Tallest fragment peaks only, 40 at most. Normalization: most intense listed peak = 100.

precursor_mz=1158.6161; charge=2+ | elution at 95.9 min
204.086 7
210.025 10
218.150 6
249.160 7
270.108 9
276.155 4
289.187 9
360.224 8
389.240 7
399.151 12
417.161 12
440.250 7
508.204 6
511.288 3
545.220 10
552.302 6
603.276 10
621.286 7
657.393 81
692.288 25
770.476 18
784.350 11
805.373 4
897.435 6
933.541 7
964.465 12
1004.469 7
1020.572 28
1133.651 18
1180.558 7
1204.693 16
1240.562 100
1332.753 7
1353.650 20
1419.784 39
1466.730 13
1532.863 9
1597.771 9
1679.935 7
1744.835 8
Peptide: LYSSDAFISQAISYIPSLAAAK
Match probability: 0.99
Elemental formula: C107H166N24O33
Precursor mass error: +5.5 ppm
Explained intensity: 49%
Backbone bonds with an ion: 13 of 21
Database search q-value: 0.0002
Protein's organism: Porites lobata
Measured neutral mass: 2315.218 Da
Residues whose order the peaks leave open: L1-A6, P16-L18, A21-K22
Peak identities: y_2 218.150, y_3 289.187, y_4 360.224, y_7 657.393, y_8 770.476, y_9 933.541, y_10 1020.572, y_11 1133.651, y_12 1204.693, y_13 1332.753, y_14 1419.784, y_15 1532.863, y_16 1679.935, b_7 784.350, b_8 897.435, a_2 249.160, internal PSLAA 440.250, internal PSLAAA 511.288
Another precursor seems to contribute: LAMQEFMLLPTGASSFSEAMR [z=2] - b_8 964.465, y_12 1240.562, y_13 1353.650, y_14 1466.730, y_15 1597.771, y_16 1744.835

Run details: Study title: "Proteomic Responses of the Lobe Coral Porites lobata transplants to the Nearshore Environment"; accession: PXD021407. Species of origin: Porites lobata. The sample: material: coral fragment; extract: host S9 post-mitochondrial protein fraction, tryptic digest. Proteins were cut into peptides with trypsin. The spectra come from Q Exactive, and fragmentation was by HCD.